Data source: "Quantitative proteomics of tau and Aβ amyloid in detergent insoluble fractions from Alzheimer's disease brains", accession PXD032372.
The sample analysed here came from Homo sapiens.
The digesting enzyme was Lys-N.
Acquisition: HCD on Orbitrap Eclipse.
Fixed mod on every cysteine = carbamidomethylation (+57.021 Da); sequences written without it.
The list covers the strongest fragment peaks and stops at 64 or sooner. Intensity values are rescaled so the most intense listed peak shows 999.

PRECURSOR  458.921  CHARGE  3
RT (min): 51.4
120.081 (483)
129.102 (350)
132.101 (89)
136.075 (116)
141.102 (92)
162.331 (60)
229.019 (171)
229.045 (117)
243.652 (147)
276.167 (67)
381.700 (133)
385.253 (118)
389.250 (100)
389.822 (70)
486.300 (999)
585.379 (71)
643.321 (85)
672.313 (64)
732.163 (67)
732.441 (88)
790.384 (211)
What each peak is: {"y2 +RT": 276.167, "y3 +L": 389.250, "y4 +P": 486.300, "y4 2+": 243.652, "y5 +V": 585.379, "y6 +F": 732.441, "b5": 643.321, "b6 +F": 790.384, "imm F": 120.081}
Best hit: KHFTEFVPLRT
Estimated confidence: very high
Not ruled out: none
Theoretical neutral mass: 1373.7456 Da; Share of listed intensity explained: 61%; Bonds covered: 5 of 10; Protein: V-type proton ATPase catalytic subunit A (ATP6V1A, P38606); Protein positions: 467-477; Order taken from the database: K1-E5, R10-T11